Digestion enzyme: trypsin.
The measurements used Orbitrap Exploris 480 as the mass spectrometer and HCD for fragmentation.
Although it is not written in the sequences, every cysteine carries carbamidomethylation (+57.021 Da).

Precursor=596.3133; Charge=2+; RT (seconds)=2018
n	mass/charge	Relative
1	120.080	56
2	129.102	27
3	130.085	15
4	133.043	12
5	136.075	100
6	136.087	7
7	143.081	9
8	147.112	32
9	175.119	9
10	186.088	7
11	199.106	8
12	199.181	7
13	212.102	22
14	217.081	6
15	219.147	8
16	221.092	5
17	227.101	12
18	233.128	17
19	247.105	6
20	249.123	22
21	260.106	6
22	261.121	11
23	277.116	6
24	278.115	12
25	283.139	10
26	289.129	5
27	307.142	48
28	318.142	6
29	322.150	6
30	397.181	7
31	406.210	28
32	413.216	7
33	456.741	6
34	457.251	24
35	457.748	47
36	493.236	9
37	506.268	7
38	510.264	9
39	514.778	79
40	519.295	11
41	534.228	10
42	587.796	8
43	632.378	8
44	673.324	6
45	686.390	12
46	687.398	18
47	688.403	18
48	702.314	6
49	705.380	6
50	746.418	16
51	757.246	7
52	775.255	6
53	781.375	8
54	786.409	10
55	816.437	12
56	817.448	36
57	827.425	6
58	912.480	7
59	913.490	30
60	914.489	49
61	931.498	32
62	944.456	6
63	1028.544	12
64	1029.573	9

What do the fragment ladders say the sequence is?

For the precursor at m/z 596.3133 in charge state 2+, the neutral mass is 1190.612 Da.

Starting from water plus a proton (19.018), the y series reads from the C-terminus:
y1 147.112: +128.094 = K
y2 307.142: +160.030 = C(+57.02)
y3 406.210: +99.068 = V
y4 519.295: +113.085 = L/I
y5 632.378: +113.083 = L/I
y6 746.418: +114.040 = N
y7 817.448: +71.030 = A
y8 931.498: +114.050 = N
y9 1028.544: +97.046 = P
Spacing between the final y ion and MH+: 163.08 = Y

From the N-terminus, the b series, with one proton (1.007) as its origin:
b2 261.121: +260.114 = a gap (could be L/I + M(+15.99), or P + Y, in either order)
b ion 673.324: +412.203 = a stretch that the mass alone does not identify
b ion 786.409: +113.085 = L/I
What is left from the last b ion to MH+ less water: 387.20 = a stretch that the mass alone does not identify

YPNANLIVCK matches; calculated mass 1190.612 Da. Caveat: nothing in these steps tells L from I.

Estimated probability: 0.99
Fragment matches:
mz,ion
147.112,y1
307.142,y2
406.210,y3
519.295,y4
632.378,y5
746.418,y6
817.448,y7
931.498,y8
1028.544,y9
514.778,y9^2+
261.121,b2
673.324,b6
786.409,b7
129.102,y1-H2O
130.085,y1-NH3
289.129,y2-H2O
506.268,y9-NH3^2+
233.128,a2
587.796,prec-NH3^2+
186.088,internal NA
212.102,internal PN
260.106,internal VC
283.139,internal PNA
397.181,internal PNAN
510.264,internal PNANL
133.043,imm(C(cam))
136.075,imm(Y)